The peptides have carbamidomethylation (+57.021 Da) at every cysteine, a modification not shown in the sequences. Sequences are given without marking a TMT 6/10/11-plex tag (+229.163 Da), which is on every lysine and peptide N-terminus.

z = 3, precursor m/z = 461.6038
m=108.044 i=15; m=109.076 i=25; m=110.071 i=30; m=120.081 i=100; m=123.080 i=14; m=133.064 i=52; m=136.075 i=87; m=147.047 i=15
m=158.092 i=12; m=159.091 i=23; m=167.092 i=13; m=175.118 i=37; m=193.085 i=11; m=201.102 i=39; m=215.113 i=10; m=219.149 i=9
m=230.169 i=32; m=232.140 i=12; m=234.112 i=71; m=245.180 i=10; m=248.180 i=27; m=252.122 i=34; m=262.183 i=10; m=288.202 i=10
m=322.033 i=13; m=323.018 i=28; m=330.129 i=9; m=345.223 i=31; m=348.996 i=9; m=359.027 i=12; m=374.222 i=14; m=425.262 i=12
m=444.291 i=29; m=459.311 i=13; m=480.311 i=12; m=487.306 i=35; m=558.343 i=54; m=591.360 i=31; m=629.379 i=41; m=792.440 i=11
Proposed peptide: SGLAAYFVLGR, 99%
Monoisotopic mass: 1381.7921 Da
Bond coverage: 9 of 10
Organism: Mus musculus
Order not shown by the fragments: S1-G2
Assigned peaks:
y1+ 175.12
y2+ 232.14
y3+ 345.22
y4+ 444.29
y5+ 591.36
b2+ 374.22
b3+ 487.31
b4+ 558.34
b5+ 629.38
b6+ 792.44
y1-NH3+ 158.09
y2-NH3+ 215.11
a3+ 459.31
Imm-F 120.08
Imm-Y 136.08
intact tag 230.17

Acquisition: Species: Mus musculus. The sample: material: CD4+ T cell blasts; extract: streptavidin affinity purification; mixed: p110δ-AviTag vs control pull-down, unstimulated vs TCR-stimulated. Protein digestion was performed with trypsin. Spectra were acquired by HCD fragmentation; the instrument was Q Exactive Plus.